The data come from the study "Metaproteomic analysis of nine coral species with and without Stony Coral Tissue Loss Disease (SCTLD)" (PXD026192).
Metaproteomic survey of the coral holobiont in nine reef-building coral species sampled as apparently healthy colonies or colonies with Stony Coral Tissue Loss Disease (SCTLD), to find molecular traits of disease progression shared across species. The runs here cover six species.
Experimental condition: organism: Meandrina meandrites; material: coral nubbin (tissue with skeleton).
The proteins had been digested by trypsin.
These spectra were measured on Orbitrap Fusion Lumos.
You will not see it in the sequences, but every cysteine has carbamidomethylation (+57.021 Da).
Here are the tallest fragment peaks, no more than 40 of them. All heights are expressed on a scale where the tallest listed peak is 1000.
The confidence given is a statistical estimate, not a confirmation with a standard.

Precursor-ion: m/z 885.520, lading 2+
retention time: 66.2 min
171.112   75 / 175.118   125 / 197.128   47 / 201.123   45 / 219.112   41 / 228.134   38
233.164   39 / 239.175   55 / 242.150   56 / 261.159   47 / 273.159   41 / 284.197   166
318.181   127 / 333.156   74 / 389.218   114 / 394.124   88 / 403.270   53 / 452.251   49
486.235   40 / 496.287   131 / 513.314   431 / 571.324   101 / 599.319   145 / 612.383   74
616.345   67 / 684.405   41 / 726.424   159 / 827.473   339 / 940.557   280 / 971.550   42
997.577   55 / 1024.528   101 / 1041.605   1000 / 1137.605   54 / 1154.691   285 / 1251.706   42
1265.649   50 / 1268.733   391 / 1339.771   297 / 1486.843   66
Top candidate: IGLFANITLTNVPGLAR 0.99
Modifications: none
Calculated mass: 1769.0200 Da
Cleavages seen: 12 of 16
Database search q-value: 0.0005
Neutral mass: 1769.025 Da
Stretches of unproven order: I1-G2, P13-A16
Fragment annotation:
m/z 171.112: b2
m/z 175.118: y1
m/z 197.128: VP internal
m/z 219.112: FA internal
m/z 228.134: NI internal
m/z 233.164: LF-CO internal
m/z 242.150: GLA internal
m/z 261.159: LF internal
m/z 284.197: b3
m/z 318.181: GLF internal
m/z 333.156: FAN internal
m/z 389.218: GLFA internal
m/z 496.287: y5-NH3
m/z 513.314: y5
m/z 599.319: b6-NH3
m/z 612.383: y6
m/z 616.345: b6
m/z 726.424: y7
m/z 827.473: y8
m/z 940.557: y9
m/z 1041.605: y10
m/z 1154.691: y11
m/z 1251.706: y12-NH3
m/z 1268.733: y12
m/z 1339.771: y13
m/z 1486.843: y14